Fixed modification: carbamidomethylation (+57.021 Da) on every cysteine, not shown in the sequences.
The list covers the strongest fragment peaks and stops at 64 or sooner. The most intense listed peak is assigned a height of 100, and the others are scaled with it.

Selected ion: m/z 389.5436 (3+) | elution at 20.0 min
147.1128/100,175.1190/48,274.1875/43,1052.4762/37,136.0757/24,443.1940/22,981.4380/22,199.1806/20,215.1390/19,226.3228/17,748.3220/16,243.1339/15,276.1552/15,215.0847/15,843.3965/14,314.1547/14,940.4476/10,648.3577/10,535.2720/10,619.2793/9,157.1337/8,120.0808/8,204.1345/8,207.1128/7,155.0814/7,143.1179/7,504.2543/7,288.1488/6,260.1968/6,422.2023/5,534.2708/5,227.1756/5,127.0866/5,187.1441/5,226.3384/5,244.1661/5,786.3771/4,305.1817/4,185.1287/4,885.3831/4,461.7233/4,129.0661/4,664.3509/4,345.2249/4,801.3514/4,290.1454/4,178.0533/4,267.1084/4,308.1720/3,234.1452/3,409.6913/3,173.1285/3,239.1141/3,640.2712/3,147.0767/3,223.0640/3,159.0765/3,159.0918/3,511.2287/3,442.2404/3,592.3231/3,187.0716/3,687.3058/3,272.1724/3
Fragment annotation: 147.1128 is y1; 199.1806 is a2; 204.1345 is y2; 227.1756 is b2; 305.1817 is y3; 314.1547 is y10+++; 422.2023 is y9++; 442.2404 is y4; 461.7233 is y10-H2O++; 786.3771 is y8; 843.3965 is y9; 940.4476 is y10
First choice: ILPGGSAEHTGK
Certainty: 99%
Next best: n/a
Theoretical neutral mass: 1165.6091 Da
Mass error: -0.1 ppm
Intensity explained: 28%
Bonds covered: 7 of 11
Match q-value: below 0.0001
Protein match: Piccolo (presynaptic cytomatrix protein) (Pclo, F1M7V4)
Taxon: Rattus norvegicus
Observed mass: 1165.609 Da

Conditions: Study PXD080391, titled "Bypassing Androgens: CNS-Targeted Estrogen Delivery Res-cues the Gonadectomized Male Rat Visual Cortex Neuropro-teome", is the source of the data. The sample derives from Rattus norvegicus. The peptides result from digestion with trypsin. The mass spectrometer was Orbitrap Exploris 480.